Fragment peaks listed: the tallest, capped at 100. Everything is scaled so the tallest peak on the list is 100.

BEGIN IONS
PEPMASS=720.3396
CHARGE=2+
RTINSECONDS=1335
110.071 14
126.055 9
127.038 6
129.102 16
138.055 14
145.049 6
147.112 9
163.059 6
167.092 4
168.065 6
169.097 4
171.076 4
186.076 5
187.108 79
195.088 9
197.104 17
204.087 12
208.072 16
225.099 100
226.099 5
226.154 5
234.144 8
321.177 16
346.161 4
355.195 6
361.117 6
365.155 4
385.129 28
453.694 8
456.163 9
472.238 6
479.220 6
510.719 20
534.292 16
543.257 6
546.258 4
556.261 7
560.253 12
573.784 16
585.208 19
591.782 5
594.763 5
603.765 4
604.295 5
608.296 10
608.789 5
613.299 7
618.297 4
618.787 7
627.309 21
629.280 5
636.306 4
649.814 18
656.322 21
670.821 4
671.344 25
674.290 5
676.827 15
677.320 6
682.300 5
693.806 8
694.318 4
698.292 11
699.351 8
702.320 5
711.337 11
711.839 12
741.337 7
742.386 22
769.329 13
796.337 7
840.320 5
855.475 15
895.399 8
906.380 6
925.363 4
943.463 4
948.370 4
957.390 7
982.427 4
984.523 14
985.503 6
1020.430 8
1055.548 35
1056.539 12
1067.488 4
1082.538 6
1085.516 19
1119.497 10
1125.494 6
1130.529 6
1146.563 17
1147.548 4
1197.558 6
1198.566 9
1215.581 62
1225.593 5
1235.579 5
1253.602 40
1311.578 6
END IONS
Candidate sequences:
1. SHC[+57.0215]AEIAHNVSSK (confidence 0.99)
Mods: carbamidomethylation on C3; Elemental formula: C58H94N20O21S; Monoisotopic mass: 1438.6623 Da; Precursor error: +1.6 ppm; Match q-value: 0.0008; Residues the ladder does not order: none
Annotation:
b2 225.099
int VS 187.108
y11 1215.581
y10 1055.548
b3 385.129
y6 671.344
y7 742.386
b9²⁺ 510.719
b5 585.208
a2 197.104
y3 321.177
y1-H2O 129.102
y5 534.292
y8 855.475
y12²⁺ 676.827
imm H 110.071
y9 984.523
b7 769.329
b10²⁺ 560.253
precursor-NH3²⁺ 711.839
b6 698.292
precursor-H2O²⁺ 711.337
b10 1119.497
y11²⁺ 608.296
y11-NH3 1198.566
b4 456.163
y1 147.112
b8²⁺ 453.694
y2 234.144
b9 1020.430
a7 741.337
b8 906.380
int C[+57.0215]AE 361.117
y11-H2O 1197.558
b11-H2O²⁺ 594.763
b2 iso1 226.099
int VS-H2O 169.097
b11²⁺ 603.765

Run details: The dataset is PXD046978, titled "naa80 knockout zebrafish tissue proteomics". The sample under study is from Danio rerio. Zebrafish carrying CRISPR knockout alleles of naa80, the actin N-terminal acetyltransferase, were used to test whether Naa80 acetylates actins in vivo. Skeletal muscle, heart and gut from wild-type, heterozygous and homozygous (two allele) adult fish were analysed by shotgun proteomics to read actin N-terminal acetylation status. Sample conditions: material: gut; genotype: wild type. The peptides result from digestion with trypsin. Fragmentation was carried out by HCD, with Orbitrap Exploris 480 as the instrument.